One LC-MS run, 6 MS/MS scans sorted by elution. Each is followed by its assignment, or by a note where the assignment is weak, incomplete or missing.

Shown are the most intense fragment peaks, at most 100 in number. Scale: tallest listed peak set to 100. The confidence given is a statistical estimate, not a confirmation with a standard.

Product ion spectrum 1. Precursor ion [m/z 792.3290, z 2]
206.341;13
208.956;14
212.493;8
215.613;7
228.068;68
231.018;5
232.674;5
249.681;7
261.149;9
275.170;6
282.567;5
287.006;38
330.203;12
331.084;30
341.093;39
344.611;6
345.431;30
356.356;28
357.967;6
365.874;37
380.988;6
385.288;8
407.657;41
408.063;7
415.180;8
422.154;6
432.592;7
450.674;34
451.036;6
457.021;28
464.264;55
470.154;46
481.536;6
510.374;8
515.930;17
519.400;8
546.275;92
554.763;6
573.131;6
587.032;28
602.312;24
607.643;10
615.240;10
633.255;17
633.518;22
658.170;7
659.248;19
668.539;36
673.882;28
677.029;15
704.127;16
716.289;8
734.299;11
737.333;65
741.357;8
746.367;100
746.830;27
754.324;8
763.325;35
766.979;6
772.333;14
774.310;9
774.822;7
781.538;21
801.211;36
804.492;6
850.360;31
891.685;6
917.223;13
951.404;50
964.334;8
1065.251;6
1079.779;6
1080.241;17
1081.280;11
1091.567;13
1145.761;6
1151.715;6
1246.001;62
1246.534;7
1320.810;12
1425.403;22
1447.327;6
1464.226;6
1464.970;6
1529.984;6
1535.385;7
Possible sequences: {"ADAC[+58.0055]TLTSC[+58.0055]PTEAGK": "favoured"}
Observed mass: 1582.643 Da
Assigned peaks: [(275.170, "y3"), (602.312, "y6"), (763.325, "y7"), (850.360, "y8"), (951.404, "y9"), (633.255, "b6"), (734.299, "b7"), (615.240, "b6-H2O"), (716.289, "b7-H2O"), (964.334, "b9-H2O")]

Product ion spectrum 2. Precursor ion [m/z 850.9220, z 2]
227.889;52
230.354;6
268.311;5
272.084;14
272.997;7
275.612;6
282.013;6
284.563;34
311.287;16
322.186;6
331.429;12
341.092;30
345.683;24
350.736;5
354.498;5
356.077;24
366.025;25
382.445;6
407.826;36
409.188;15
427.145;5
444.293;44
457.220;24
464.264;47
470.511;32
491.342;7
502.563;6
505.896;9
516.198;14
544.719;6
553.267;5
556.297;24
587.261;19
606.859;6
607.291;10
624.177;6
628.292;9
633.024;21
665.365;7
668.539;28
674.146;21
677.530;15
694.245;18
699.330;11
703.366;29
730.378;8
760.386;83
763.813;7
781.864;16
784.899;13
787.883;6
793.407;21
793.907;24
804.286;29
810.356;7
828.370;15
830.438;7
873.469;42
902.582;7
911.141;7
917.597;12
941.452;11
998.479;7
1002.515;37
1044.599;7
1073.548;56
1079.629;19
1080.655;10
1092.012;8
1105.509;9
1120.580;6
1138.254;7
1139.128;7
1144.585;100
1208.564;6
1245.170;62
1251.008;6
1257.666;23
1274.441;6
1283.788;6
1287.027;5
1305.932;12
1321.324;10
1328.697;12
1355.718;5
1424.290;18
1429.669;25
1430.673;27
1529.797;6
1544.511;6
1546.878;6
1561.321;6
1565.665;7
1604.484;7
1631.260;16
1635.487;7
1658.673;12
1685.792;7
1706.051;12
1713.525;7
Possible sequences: {"N[Deamidated]QEAIAAEIGFFHPR": "probable", "NQ[Deamidated]EAIAAEIGFFHPR": "outside chance"}
Modified residues: deamidation on N1; Monoisotopic mass: 1699.8318 Da; Mass error: -1.4 ppm; Explained intensity: 35%; Observed mass: 1699.829 Da
Assigned peaks, taking the likeliest candidate: [(556.297, "y4"), (703.366, "y5"), (760.386, "y6"), (873.469, "y7"), (1002.515, "y8"), (1073.548, "y9"), (1144.585, "y10"), (1257.666, "y11"), (1328.697, "y12"), (793.407, "y14^2"), (628.292, "b6"), (699.330, "b7"), (828.370, "b8"), (941.452, "b9"), (998.479, "b10"), (1429.669, "b13"), (784.899, "y14-NH3^2"), (427.145, "b4-NH3"), (810.356, "b8-H2O"), (793.907, "y14^2 iso1"), (1430.673, "b13 iso1")]

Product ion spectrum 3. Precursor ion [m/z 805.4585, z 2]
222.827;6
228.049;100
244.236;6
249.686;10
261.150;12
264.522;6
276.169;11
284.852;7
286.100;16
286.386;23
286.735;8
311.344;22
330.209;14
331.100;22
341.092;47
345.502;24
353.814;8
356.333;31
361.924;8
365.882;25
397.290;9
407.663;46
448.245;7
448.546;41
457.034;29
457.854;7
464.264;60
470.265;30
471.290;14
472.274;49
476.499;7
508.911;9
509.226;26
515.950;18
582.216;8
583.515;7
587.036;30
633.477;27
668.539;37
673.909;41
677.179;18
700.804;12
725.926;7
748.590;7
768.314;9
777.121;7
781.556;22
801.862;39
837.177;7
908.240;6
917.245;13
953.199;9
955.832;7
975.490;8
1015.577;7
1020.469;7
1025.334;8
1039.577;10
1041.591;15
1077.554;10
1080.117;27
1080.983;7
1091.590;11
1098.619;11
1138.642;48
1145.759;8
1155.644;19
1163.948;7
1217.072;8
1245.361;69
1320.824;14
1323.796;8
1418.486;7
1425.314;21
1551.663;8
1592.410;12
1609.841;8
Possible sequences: {"LVEIGGPPYLVPQ[Deamidated]VK": "outside chance"}
Observed mass: 1608.902 Da
Assigned peaks: [(472.274, "y4"), (1041.591, "y9"), (1098.619, "y10"), (1155.644, "y11"), (1039.577, "b10"), (1138.642, "b11"), (464.264, "y8-NH3^2")]

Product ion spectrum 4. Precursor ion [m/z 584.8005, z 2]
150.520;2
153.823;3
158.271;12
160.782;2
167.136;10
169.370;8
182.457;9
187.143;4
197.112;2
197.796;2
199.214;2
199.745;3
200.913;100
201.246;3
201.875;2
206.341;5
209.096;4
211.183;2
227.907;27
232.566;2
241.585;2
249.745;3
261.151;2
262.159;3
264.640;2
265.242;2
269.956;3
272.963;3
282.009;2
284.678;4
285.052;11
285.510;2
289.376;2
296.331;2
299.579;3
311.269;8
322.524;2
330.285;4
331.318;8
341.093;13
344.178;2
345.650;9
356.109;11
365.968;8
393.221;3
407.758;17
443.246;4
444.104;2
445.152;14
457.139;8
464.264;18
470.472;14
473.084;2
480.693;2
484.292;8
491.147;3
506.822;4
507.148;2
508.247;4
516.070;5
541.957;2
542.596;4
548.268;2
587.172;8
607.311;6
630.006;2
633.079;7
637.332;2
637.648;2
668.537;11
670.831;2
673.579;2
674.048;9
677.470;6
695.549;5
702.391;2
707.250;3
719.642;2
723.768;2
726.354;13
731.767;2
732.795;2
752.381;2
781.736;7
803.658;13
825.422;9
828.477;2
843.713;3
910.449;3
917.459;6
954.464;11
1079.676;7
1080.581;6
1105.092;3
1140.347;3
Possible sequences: {"TLQ[Deamidated]VFADAFR": "uncertain"}
Observed mass: 1167.586 Da
Assigned peaks: [(393.221, "y3"), (508.247, "y4"), (726.354, "y6"), (825.422, "y7"), (954.464, "y8"), (344.178, "b3"), (443.246, "b4"), (187.143, "a2")]

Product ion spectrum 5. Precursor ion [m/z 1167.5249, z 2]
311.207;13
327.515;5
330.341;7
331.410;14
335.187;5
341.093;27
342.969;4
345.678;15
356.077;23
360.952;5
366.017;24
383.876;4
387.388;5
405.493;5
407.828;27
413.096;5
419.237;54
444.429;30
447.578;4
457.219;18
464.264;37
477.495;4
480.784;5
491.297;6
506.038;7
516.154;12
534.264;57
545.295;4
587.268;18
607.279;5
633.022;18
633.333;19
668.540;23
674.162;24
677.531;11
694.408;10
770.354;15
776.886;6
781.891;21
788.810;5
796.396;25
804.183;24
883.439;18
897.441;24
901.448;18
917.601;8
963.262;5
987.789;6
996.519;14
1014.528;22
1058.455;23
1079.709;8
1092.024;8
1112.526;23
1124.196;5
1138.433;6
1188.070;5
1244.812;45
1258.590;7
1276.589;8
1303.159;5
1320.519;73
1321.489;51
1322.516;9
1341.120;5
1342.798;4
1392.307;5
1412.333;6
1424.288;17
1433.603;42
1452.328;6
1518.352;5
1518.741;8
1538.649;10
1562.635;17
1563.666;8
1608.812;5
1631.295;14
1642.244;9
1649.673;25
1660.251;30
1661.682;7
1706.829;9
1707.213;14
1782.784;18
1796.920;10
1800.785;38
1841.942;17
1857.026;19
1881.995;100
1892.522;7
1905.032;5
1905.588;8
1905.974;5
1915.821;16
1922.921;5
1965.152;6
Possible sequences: {"LLSEQ[+0.9840]LSQ[+0.9840]LC[+58.0055]TC[+58.0055]TYVDPFR": "probable"}
Observed mass: 2333.035 Da
Assigned peaks: [(419.237, "y3"), (534.264, "y4"), (633.333, "y5"), (796.396, "y6"), (897.441, "y7"), (1058.455, "y8"), (1320.519, "y10"), (1433.603, "y11"), (1562.635, "y12"), (1649.673, "y13"), (901.448, "b8"), (1014.528, "b9"), (1276.589, "b11"), (1538.649, "b13"), (1800.785, "b15"), (1915.821, "b16"), (883.439, "b8-H2O"), (996.519, "b9-H2O"), (1258.590, "b11-H2O"), (1782.784, "b15-H2O")]

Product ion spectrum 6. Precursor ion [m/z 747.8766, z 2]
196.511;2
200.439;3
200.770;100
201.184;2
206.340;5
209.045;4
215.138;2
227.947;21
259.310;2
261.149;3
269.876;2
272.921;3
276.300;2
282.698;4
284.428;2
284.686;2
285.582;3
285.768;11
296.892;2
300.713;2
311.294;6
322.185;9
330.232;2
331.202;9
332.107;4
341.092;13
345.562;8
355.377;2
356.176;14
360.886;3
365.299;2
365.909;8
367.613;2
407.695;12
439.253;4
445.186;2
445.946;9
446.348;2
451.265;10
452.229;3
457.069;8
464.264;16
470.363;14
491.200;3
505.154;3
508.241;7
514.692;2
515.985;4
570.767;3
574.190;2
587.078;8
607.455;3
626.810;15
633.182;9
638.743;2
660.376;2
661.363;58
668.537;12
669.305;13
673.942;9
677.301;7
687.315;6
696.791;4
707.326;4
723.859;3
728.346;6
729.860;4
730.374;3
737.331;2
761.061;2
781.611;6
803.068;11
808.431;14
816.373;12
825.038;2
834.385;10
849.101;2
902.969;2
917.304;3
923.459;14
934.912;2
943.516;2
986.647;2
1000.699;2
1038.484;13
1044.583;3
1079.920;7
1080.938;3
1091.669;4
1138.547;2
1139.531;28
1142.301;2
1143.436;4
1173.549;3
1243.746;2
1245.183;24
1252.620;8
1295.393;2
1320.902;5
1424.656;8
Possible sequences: {"EIITDN[Deamidated]FPIQ[Deamidated]FR": "secure"}
Modified residues: deamidation on N6 and deamidation on Q10; Monoisotopic mass: 1493.7402 Da; Mass error: -1.0 ppm; Explained intensity: 28%; Observed mass: 1493.739 Da
Assigned peaks: [(322.185, "y2"), (661.363, "y5"), (808.431, "y6"), (923.459, "y7"), (1038.484, "y8"), (1139.531, "y9"), (1252.620, "y10"), (626.810, "y10^2"), (687.315, "b6"), (834.385, "b7"), (439.253, "b4-H2O"), (669.305, "b6-H2O"), (816.373, "b7-H2O"), (215.138, "a2"), (332.107, "internal TDN[Deamidated]")]

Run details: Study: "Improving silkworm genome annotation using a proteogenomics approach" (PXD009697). Derived from Bombyx mori. The digestion used trypsin. Recorded on LTQ Orbitrap.